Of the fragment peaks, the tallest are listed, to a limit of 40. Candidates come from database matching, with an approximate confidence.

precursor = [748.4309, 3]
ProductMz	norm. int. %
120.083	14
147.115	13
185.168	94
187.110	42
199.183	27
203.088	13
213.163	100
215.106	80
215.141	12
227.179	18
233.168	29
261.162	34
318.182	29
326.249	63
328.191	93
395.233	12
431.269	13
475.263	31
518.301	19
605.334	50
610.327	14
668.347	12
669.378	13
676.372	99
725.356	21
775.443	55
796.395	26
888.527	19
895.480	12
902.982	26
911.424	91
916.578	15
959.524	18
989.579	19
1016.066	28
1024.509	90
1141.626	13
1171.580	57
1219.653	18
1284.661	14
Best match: VILISEDNKELTLVASSLGGGK
Probability correct: 99%
Mods: none | Precursor mass error: +12.8 ppm | Matched intensity: 56% | Bonds covered: 14 of 21 | From protein: L-serine deaminase (sdaAB, A0A2X0QQU0) | Organism: Brochothrix thermosphacta | Neutral mass: 2242.271 Da
Annotated peaks: y1 147.115, y3 261.162, y4 318.182, y5 431.269, y6 518.301, y7 605.334, y8 676.372, y9 775.443, y10 888.527, y11 989.579, y18^2 902.982, y19^2 959.524, y20^2 1016.066, b2 213.163, b3 326.249, b10 1141.626, y2-NH3 187.110, b12-H2O^2 669.378, a2 185.168, int. IL-CO 199.183, int. LT 215.141, int. IL 227.179

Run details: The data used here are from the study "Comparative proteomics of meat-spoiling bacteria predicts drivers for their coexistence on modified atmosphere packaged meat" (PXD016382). Sample details: material: bacterial cells; medium: meat simulation medium; time: exponential growth phase. The peptides come from proteins digested with trypsin. The peptide ions were fragmented by HCD; the mass spectrometer was Q Exactive HF-X.